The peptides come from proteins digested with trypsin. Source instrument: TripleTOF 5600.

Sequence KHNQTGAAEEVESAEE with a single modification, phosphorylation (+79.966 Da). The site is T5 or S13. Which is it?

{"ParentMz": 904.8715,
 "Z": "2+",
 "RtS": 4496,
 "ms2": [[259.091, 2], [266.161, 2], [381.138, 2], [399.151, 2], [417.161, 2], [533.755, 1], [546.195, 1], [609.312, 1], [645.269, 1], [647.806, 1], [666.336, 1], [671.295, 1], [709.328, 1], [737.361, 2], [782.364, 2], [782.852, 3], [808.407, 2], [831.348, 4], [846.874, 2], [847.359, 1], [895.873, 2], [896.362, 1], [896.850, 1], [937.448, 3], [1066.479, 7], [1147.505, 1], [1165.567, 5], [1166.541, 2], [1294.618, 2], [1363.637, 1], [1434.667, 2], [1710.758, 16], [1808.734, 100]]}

The position is S13, as in KHNQTGAAEEVES(ph)AEE. Take b9 at 937.448, b10 at 1066.479 and b11 at 1165.567: this evidence fits S13 and not T5.

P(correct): 0.99
Annotated peaks:
259.09: y2-H2O
266.16: b2
417.16: y4-H3PO4
533.76: b10++
546.20: y5-H3PO4
609.31: b5
645.27: y6-H3PO4
647.81: b12++
666.34: b6
737.36: b7
782.36: b15-H3PO4++
808.41: b8
831.35: b15++
895.87: p-H2O++
896.36: p-NH3++
937.45: b9
1066.48: b10
1165.57: b11
1294.62: b12
1363.64: b13-H3PO4
1434.67: b14-H3PO4
1808.73: p